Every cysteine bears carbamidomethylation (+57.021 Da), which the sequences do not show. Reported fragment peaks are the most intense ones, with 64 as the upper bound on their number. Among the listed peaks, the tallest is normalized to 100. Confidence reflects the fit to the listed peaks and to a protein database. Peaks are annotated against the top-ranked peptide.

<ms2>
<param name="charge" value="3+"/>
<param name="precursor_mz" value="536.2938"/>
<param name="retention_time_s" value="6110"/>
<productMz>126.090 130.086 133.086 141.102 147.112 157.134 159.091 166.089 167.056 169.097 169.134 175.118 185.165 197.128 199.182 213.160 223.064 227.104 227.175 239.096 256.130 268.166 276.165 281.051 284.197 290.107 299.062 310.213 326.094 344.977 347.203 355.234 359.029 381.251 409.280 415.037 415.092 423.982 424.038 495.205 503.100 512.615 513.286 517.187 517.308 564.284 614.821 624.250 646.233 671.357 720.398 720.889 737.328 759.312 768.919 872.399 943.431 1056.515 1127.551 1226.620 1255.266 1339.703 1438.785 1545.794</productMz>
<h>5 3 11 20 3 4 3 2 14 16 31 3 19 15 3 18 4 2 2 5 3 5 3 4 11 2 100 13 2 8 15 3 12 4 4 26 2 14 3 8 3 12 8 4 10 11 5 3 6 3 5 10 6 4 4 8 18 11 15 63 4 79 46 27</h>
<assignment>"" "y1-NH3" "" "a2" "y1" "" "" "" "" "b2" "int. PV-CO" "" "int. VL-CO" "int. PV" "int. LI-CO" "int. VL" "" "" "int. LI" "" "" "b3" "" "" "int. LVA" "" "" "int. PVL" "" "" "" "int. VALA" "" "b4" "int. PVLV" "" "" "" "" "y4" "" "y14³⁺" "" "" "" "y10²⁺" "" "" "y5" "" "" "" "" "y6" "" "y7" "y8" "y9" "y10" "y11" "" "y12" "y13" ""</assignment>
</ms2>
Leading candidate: APVLVALALIECGMK plus a sodium ion in place of a proton (+21.982 Da), site not determined
Est. probability: 90%
Source protein: Protein tyrosine phosphatase type IVA 2 (PTP4A2, Q12974)
Species: Homo sapiens
Precursor neutral mass: 1605.860 Da

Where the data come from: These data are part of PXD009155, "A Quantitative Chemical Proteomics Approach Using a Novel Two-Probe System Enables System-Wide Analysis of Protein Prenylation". Species in the dataset: Homo sapiens and Mus musculus. Cleaved with trypsin. Data acquired on Q Exactive.